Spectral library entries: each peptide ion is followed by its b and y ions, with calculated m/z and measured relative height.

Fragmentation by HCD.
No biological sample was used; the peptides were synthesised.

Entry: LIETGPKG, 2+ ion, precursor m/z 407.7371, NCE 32
204.134 9 y2
227.175 18 b2
301.187 37 y3
351.195 1 y7^2
356.218 1 b3
358.208 47 y4
459.256 51 y5
588.299 100 y6
701.383 46 y7

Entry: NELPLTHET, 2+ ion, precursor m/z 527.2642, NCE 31
120.066 3 y1
244.093 79 b2
349.179 18 y6^2
357.177 33 b3
386.167 29 y3
405.721 3 y7^2
487.215 23 y4
600.299 6 y5
697.352 100 y6
810.436 21 y7

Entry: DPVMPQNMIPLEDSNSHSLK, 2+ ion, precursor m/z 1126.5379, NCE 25
213.087 3 b2
312.155 43 b3
347.229 3 y3
443.196 22 b4
484.288 3 y4
540.249 1 b5
668.307 3 b6
772.395 7 y7
782.350 4 b7
887.422 7 y8
905.444 82 y16^2
913.391 11 b8
970.964 27 y17^2
1016.464 4 y9
1020.498 4 y18^2
1026.475 24 b9
1053.485 1 b19^2
1069.024 28 y19^2
1129.548 1 y10
1226.601 100 y11
1339.685 18 y12
1470.726 7 y13
1584.769 8 y14
1712.827 1 y15
1809.880 38 y16
1940.920 1 y17

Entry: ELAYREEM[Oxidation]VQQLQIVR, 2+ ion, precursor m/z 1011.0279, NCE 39
175.119 100 y1
243.134 43 b2
274.187 17 y2
314.171 29 b3
387.271 16 y3
515.330 18 y4
519.732 4 b8^2
628.414 20 y5
633.336 20 b5
756.473 21 y6
762.378 13 b6
884.531 36 y7
891.421 33 b7
983.600 34 y8
1130.635 3 y9
1137.525 5 b9
1265.583 5 b10
1388.720 3 y11

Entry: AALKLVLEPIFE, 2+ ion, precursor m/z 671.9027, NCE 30
143.081 2 b2
148.060 14 y1
256.166 2 b3
295.129 100 y2
384.261 4 b4
408.213 2 y3
419.773 7 b8^2
468.300 13 b9^2
497.345 10 b5
505.266 27 y4
596.413 18 b6
634.308 2 y5
709.497 15 b7
838.540 57 b8
935.592 5 b9
1048.677 29 b10
1195.745 1 b11

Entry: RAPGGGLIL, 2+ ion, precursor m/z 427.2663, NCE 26
132.102 15 y1
245.186 10 y2
305.177 4 b7^2
361.719 1 b8^2
496.263 19 b6
609.347 100 b7
722.431 29 b8

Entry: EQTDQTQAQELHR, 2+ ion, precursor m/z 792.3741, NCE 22
175.119 50 y1
258.108 33 b2
312.178 67 y2
425.262 33 y3
474.183 33 b4
554.305 50 y4
555.786 33 y9^2
602.242 17 b5
613.300 17 y10^2
663.823 100 y11^2
682.363 50 y5
727.853 33 y12^2
753.400 83 y6
881.459 50 y7
982.506 67 y8
1030.444 17 b9
1110.565 67 y9
1225.592 33 y10
1272.570 17 b11
1326.640 33 y11
1409.629 33 b12

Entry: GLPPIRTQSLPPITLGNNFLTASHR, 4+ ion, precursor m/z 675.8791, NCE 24
171.113 13 b2
532.317 9 b10^2
546.630 39 y15^3
571.295 13 y5
684.379 13 y6
770.915 13 y14^2
811.784 39 y22^3
819.442 48 y15^2
844.134 100 y23^3
1063.626 9 b10

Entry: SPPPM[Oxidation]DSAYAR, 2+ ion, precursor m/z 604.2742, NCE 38
175.119 20 y1
185.092 92 b2
246.156 5 y2
282.145 20 b3
409.219 8 y3
463.705 80 y8^2
512.232 100 y9^2
560.758 20 y10^2
567.289 85 y5
682.315 40 y6
829.351 15 y7
926.404 52 y8
1023.456 75 y9

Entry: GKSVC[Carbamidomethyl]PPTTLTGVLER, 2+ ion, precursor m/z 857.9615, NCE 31
175.119 4 y1
186.124 14 b2
273.156 5 b3
372.224 11 b4
417.246 3 y3
532.255 23 b5
543.811 4 y10^2
573.336 3 y5
592.338 33 y11^2
629.308 3 b6
672.353 8 y12^2
674.383 4 y6
787.467 3 y7
829.451 3 y15^2
888.515 4 y8
989.563 3 y9
1086.615 19 y10
1183.668 100 y11
1343.699 27 y12
1442.767 4 y13
1529.799 5 y14

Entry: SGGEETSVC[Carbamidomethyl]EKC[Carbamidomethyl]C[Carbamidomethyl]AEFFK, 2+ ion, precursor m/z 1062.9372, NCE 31
145.061 6 b2
147.113 43 y1
202.082 30 b3
294.181 100 y2
331.125 48 b4
441.250 68 y3
460.167 37 b5
561.215 24 b6
570.292 30 y4
641.329 19 y5
648.247 10 b7
689.783 6 y10^2
739.317 9 y11^2
747.316 17 b8
782.833 15 y12^2
801.360 37 y6
833.357 27 y13^2
842.816 7 b15^2
897.878 10 y14^2
961.391 65 y7
962.400 35 y15^2
990.910 9 y16^2
1036.389 8 b10
1089.486 43 y8
1218.528 37 y9
1378.559 78 y10
1477.627 31 y11
1564.659 37 y12
1665.707 10 y13

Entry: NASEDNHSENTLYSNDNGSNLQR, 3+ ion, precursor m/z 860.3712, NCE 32
175.119 38 y1
186.087 43 b2
273.119 5 b3
303.178 26 y2
402.162 2 b4
416.262 14 y3
492.686 4 b9^2
517.189 3 b5
530.305 21 y4
549.708 11 b10^2
600.232 40 b11^2
617.337 19 y5
631.232 2 b6
634.287 11 y11^2
656.774 5 b12^2
674.358 53 y6
738.305 2 b13^2
768.291 13 b7
788.401 76 y7
855.323 7 b8
903.428 46 y8
984.365 17 b9
1017.471 46 y9
1031.962 2 y18^2
1082.426 3 b20^2
1089.476 3 y19^2
1098.408 16 b10
1104.503 100 y10
1197.513 4 y21^2
1199.456 25 b11
1267.566 73 y11
1312.540 20 b12
1380.650 4 y12
1475.603 5 b13
1562.635 2 b14

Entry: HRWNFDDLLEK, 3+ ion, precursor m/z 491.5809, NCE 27
147.113 35 y1
147.587 6 b2^2
240.627 2 b3^2
276.155 16 y2
294.167 6 b2
297.648 12 b4^2
371.183 12 b5^2
389.239 8 y3
428.696 24 b6^2
440.227 2 y7^2
480.247 3 b3
486.210 100 b7^2
502.324 13 y4
542.752 84 b8^2
590.288 3 y9^2
594.290 9 b4
599.294 27 b9^2
617.350 17 y5
663.815 29 b10^2
668.338 14 y10^2
732.377 21 y6
741.358 2 b5
856.385 2 b6
879.446 7 y7
971.412 14 b7
993.489 3 y8
1084.496 20 b8
1179.568 2 y9
1197.580 3 b9

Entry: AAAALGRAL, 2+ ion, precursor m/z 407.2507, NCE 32
132.102 2 y1
143.081 81 b2
203.139 4 y2
214.119 49 b3
265.176 8 y5^2
285.156 10 b4
300.695 1 y6^2
359.240 3 y3
416.262 91 y4
529.346 100 y5
600.383 83 y6
611.362 2 b7
671.420 91 y7
742.457 11 y8